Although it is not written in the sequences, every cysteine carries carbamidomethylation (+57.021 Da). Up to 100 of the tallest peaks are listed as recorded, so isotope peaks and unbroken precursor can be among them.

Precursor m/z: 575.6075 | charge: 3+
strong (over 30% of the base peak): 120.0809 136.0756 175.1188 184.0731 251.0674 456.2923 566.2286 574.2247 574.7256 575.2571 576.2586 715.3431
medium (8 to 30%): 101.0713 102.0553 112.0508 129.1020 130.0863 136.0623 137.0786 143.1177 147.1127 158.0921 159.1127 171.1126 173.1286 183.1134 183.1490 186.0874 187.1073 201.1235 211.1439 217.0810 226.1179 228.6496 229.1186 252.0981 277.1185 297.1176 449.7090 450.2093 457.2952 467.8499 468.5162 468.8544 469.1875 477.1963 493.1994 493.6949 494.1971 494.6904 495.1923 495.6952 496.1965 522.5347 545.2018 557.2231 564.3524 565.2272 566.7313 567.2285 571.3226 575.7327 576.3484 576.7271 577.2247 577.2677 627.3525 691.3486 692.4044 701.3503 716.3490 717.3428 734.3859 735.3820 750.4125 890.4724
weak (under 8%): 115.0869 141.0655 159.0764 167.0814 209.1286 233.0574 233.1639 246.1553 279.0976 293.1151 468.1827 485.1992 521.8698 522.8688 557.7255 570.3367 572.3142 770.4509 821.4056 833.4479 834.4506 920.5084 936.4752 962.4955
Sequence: SVDNPSYEVYDPIAR
Confidence: confident, 99%
Also possible: -
Modified residues: none
Formula: C76H113N19O27
Calculated monoisotopic mass: 1723.8053 Da
Mass error: -2.7 ppm
Intensity explained: 24%
Bonds covered: 8 of 14
Source protein: Galactose oxidase (D9Q98_000206, A0A9D4TYF1)
Location: 214-228
Precursor neutral mass: 1723.801 Da
Order not fixed by the main ion series: S1-V2, D3-Y7, P12-I13
Assigned peaks: 102.0553 [Imm-E], 136.0756 [Imm-Y], 137.0786 [Imm-Y iso1], 158.0921 [y_1-NH3], 159.1127 [a_2], 175.1188 [y_1], 187.1073 [b_2], 228.6496 [y_4^2], 246.1553 [y_2], 456.2923 [y_4], 457.2952 [y_4 iso1], 477.1963 [internal-PSYE], 571.3226 [y_5], 734.3859 [y_6], 833.4479 [y_7], 834.4506 [y_7 iso1], 962.4955 [y_8]

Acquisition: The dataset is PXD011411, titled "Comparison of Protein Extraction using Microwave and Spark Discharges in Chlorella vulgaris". Sample: Chlorella vulgaris. Sample conditions: material: whole cells; treatment: spark discharge; extract: pellet; time: directly processed. The proteins were cleaved with trypsin. Data were collected with HCD fragmentation on Q Exactive.